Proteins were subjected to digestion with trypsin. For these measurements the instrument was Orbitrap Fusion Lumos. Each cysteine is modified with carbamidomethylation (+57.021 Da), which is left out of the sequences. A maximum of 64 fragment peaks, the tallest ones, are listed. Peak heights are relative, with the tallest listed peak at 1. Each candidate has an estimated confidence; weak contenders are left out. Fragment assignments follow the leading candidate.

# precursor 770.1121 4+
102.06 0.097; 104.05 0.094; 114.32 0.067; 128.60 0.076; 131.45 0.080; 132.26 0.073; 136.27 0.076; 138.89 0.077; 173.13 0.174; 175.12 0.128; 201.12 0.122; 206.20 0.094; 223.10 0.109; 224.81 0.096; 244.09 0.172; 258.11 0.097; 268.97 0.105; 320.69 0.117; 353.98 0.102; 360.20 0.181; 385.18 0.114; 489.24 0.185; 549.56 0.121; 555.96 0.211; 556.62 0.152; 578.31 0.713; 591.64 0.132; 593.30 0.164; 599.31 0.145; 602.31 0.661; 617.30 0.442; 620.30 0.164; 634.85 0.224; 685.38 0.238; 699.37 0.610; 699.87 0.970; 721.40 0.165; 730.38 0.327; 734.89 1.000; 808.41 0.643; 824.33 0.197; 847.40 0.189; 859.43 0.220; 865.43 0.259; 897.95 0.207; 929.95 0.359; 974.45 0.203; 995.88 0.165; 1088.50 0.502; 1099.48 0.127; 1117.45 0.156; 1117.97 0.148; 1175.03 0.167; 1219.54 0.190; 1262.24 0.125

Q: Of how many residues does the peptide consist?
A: 26 residues long.

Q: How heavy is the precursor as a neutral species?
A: By the relation M = (m/z − 1.00728) × 4, M is 3076.419 Da.

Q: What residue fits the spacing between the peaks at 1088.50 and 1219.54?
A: It works out to 131.04, which fits methionine (M) (residue mass 131.04).

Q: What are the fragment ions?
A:
102.06	immonium E
104.05	immonium M
173.13	int TV-CO
175.12	y1
201.12	int TV
244.09	int NE
258.11	int QE
360.20	y3
489.24	y4
578.31	b10(2+)
617.30	y5
620.30	b16(3+)
634.85	b11(2+)
699.37	b12(2+)
699.87	b12(2+)+i
730.38	y6
734.89	b13(2+)
808.41	b14(2+)
859.43	y7
865.43	b15(2+)
929.95	b16(2+)
974.45	y8
1088.50	y9
1219.54	y10

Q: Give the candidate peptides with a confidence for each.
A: VRELRETVGDLEAM(+15.99)NEMNDELQENAR
Confidence: very high

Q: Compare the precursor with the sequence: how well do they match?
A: Calculated m/z: 770.1120; error: +0.1 ppm.

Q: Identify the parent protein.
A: Dynactin subunit 1 (DCTN1, Q14203), residues 454 to 479.

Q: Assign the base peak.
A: Ion b13(2+) is the peak at m/z 734.89: the first 13 residues (VRELRETVGDLEA), charge 2+.